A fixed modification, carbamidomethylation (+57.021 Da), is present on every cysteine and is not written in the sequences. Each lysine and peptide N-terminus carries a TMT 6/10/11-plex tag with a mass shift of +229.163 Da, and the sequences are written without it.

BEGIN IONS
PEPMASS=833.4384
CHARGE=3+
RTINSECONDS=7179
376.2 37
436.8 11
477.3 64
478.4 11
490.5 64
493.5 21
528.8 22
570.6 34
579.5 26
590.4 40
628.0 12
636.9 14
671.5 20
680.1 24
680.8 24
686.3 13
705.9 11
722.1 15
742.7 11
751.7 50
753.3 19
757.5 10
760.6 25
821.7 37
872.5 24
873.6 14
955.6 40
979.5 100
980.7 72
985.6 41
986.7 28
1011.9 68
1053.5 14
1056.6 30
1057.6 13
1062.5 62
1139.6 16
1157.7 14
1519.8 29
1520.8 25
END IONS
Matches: {"LSQQWIATDSCPEYLTK": "firm, 99%"}
Formula: C106[13C]8H178N24[15N]2O34S
Error: +0.2 ppm
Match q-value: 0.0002
Protein's organism: Paratrimastix pyriformis
Ion assignments: [(376.2, "y1"), (436.8, "b5++"), (477.3, "y2"), (478.4, "y2 13C"), (490.5, "y6++"), (493.5, "b6++"), (528.8, "b7++"), (570.6, "b8-H2O++ or y7++"), (579.5, "b8++"), (590.4, "y3"), (628.0, "b9-H2O++"), (636.9, "b9++"), (671.5, "y9++ or b10-H2O++"), (680.8, "b10++"), (686.3, "b4"), (722.1, "y10++"), (751.7, "b11-H2O++"), (753.3, "y4"), (757.5, "y11++"), (760.6, "b11++"), (872.5, "b5"), (979.5, "y6"), (985.6, "b6"), (986.7, "b6 13C"), (1011.9, "b15++"), (1056.6, "b7"), (1057.6, "b7 13C"), (1062.5, "b16++"), (1139.6, "y7"), (1157.7, "b8"), (1519.8, "b11"), (1520.8, "b11 13C")]

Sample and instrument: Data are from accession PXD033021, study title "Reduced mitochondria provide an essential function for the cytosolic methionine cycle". Sample organism: Paratrimastix pyriformis. Experimental condition: material: cells; tmt channels: differential centrifugation subcellular fractions (LOPIT). Digestion enzyme: trypsin. The mass spectrometer used was Orbitrap Fusion, with CID as the fragmentation method. MS2 resolution: low (0.5 m/z tolerance).